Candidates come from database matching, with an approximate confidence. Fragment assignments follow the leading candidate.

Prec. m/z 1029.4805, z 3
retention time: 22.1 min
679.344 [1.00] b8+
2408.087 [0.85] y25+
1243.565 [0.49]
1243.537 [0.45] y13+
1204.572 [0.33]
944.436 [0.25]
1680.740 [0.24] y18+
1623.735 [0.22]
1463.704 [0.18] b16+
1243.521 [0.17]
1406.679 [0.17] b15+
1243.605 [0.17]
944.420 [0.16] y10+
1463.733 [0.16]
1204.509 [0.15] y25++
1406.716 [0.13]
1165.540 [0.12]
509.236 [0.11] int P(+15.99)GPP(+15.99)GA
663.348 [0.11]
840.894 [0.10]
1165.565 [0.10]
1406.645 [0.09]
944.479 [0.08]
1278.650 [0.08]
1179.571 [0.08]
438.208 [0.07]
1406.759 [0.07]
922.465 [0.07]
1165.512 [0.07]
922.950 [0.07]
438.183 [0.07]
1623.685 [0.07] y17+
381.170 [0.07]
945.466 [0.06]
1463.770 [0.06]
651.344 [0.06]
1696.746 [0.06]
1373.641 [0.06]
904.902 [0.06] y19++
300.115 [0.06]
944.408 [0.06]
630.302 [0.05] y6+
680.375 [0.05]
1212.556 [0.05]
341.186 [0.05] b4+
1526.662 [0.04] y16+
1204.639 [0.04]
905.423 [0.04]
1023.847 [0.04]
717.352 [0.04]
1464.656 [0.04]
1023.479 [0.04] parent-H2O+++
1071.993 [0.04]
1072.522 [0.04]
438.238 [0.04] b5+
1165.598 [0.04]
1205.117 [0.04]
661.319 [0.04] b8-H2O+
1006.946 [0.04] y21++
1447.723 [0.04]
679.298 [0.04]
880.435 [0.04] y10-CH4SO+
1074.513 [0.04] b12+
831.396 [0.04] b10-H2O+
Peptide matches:
  GLP(+15.99)GPP(+15.99)GAP(+15.99)GPQGFQGPPGEP(+15.99)GEP(+15.99)GGSGPM(+15.99)GPR	doubtful, 15%
  GLP(+15.99)GPP(+15.99)GAP(+15.99)GPQGFQGPPGEP(+15.99)GEP(+15.99)GGSGP(+15.99)MGPR	doubtful, 10%
  GLP(+15.99)GPP(+15.99)GAP(+15.99)GPQGFQGPPGEP(+15.99)GEP(+15.99)GGSGPMGP(+15.99)R	doubtful, 10%
  something unlisted	leaning, 65%
The site of the modification is ambiguous.
Measured neutral mass: 3085.420 Da

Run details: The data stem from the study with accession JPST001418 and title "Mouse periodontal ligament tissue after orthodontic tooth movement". The sample is from Mus musculus. Conditions of this sample: strain: C57BL/6J; material: periodontal ligament, mesial side (compression); treatment: orthodontic tooth movement (Ni-Ti coil spring, 25 gf); time: 14 days. The digestion used trypsin. The spectra were recorded on TripleTOF 5600.